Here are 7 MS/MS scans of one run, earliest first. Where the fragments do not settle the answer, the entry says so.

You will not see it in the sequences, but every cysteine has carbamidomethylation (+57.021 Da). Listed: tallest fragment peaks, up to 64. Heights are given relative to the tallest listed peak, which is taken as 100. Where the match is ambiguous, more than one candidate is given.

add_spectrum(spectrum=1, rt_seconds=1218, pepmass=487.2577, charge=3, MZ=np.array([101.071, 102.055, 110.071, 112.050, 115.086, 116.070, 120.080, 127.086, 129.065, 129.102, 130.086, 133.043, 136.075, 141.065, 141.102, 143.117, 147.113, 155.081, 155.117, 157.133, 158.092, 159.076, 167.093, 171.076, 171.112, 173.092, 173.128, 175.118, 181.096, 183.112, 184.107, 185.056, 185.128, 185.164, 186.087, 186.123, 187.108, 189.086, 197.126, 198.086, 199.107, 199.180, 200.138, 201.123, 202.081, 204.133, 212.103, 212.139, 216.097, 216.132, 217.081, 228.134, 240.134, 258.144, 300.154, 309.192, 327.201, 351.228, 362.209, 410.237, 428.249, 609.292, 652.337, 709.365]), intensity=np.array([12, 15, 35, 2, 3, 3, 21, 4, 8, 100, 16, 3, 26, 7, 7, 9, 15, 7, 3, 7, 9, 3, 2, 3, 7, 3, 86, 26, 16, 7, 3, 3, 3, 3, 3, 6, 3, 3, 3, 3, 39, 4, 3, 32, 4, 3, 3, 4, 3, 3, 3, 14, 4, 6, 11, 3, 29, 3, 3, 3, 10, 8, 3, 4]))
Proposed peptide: no peptide assigned

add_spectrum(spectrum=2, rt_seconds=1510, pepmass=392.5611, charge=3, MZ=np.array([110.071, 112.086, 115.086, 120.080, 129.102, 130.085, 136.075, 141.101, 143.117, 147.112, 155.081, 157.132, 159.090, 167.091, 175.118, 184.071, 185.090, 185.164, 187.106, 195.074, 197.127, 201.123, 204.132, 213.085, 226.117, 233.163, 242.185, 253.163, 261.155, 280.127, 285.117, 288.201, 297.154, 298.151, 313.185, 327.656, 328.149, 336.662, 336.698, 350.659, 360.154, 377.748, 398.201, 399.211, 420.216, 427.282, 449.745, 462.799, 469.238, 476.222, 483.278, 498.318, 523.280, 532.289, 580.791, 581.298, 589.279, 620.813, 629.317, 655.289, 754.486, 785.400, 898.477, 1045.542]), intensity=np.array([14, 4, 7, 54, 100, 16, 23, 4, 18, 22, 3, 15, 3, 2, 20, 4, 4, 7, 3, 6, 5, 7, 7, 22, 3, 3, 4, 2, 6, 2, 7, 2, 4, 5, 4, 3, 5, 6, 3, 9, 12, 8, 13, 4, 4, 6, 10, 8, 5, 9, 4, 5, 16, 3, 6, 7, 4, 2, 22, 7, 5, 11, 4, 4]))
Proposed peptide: not identified

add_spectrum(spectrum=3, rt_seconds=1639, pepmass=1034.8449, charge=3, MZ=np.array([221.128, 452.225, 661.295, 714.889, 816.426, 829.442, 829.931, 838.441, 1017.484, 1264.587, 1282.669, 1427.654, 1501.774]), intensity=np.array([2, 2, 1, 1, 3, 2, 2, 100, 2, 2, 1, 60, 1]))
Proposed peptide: not identified

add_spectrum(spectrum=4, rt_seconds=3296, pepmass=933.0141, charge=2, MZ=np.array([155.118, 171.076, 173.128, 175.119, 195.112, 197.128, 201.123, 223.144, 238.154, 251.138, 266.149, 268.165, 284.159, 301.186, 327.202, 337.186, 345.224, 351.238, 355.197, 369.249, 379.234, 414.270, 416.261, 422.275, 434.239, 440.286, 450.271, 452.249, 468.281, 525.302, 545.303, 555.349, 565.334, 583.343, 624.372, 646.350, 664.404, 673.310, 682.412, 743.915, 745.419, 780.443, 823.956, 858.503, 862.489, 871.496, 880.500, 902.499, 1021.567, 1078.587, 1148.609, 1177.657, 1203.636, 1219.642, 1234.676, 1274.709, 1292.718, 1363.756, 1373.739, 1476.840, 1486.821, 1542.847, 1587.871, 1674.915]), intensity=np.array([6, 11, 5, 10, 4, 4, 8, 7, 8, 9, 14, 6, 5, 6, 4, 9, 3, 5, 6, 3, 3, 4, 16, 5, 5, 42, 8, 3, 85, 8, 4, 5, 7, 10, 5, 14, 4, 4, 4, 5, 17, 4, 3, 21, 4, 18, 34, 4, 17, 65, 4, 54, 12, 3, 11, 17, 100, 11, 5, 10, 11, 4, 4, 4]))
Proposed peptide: unassigned

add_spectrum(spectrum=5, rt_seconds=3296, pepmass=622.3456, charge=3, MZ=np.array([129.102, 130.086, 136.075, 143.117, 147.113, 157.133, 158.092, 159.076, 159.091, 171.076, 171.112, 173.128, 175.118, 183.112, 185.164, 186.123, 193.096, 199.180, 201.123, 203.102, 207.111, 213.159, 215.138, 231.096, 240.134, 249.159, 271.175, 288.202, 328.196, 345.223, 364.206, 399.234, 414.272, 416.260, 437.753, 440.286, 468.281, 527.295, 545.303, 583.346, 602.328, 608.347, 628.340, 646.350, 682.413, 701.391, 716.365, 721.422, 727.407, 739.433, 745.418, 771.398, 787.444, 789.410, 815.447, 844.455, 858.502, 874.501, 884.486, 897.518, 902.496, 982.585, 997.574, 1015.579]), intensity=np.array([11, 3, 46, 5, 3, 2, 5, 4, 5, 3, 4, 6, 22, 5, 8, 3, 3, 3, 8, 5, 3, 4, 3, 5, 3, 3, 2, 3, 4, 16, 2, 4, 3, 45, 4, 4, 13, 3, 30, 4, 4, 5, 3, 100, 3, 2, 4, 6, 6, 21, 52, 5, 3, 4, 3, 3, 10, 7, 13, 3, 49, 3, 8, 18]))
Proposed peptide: unknown

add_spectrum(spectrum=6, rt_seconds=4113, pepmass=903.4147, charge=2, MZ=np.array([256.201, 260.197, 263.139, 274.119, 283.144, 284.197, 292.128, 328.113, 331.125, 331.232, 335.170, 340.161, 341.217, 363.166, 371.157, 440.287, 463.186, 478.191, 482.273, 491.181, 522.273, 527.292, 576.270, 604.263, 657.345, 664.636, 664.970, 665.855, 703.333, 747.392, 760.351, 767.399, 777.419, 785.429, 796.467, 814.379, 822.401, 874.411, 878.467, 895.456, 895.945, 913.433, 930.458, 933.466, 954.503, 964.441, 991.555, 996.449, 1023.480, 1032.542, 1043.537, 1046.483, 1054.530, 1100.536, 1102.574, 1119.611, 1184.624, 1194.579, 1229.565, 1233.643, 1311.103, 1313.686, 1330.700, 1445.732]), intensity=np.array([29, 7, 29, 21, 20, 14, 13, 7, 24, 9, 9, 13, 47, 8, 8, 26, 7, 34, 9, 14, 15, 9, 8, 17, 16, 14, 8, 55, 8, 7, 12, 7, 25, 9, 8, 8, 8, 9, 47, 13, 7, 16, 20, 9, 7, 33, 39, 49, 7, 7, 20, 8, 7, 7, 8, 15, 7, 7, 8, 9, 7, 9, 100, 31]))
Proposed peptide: unassigned

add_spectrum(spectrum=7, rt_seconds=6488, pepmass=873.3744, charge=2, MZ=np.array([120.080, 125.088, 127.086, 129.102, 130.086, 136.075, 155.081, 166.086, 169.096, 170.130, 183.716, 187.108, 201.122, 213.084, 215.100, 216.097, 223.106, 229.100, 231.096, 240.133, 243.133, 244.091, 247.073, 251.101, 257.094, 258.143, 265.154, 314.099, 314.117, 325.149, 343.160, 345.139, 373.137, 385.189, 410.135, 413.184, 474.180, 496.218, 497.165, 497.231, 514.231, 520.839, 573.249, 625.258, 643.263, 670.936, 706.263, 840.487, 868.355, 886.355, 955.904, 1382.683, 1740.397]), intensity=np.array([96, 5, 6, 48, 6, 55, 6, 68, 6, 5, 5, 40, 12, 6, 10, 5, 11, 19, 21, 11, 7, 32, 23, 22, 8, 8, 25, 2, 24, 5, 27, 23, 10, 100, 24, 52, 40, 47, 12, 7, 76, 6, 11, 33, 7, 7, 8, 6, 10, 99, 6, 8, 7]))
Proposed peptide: no peptide assigned

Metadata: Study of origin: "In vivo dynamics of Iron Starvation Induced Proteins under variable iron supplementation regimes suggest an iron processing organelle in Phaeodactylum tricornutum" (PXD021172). The specimen is from Phaeodactylum tricornutum. The sample: material: cells. Proteolysis: trypsin. The measurements were made on Q Exactive Plus.